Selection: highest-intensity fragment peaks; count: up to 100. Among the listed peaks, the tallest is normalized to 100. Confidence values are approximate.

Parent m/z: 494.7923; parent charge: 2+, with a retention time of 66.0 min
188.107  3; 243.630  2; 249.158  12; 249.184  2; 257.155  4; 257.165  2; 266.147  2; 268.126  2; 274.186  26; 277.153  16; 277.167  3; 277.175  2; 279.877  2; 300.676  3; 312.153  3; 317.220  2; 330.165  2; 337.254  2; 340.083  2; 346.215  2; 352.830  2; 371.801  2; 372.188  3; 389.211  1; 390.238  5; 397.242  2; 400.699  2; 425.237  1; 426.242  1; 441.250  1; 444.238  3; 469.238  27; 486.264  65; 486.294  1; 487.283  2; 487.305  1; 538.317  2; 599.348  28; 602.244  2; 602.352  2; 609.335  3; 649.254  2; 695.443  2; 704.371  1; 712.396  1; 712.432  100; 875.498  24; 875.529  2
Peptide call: LYLIPDVR
Confidence in the match: very high, 99%
Molecular formula: C47H77N11O12 | Theoretical neutral mass: 987.5753 Da | Precursor error: -5.3 ppm | Bonds covered: 6 of 7 | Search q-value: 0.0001
Identified fragments: 274.186 is y(2), 389.211 is y(3), 486.264 is y(4), 599.348 is y(5), 712.432 is y(6), 875.498 is y(7), 277.153 is b(2), 390.238 is b(3), 372.188 is y(3)-17, 469.238 is y(4)-17, 249.158 is a(2), 312.153 is internal PDV, 425.237 is internal IPDV

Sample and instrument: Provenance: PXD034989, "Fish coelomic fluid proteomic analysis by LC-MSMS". Proteolysis: trypsin. These spectra were measured on timsTOF Pro.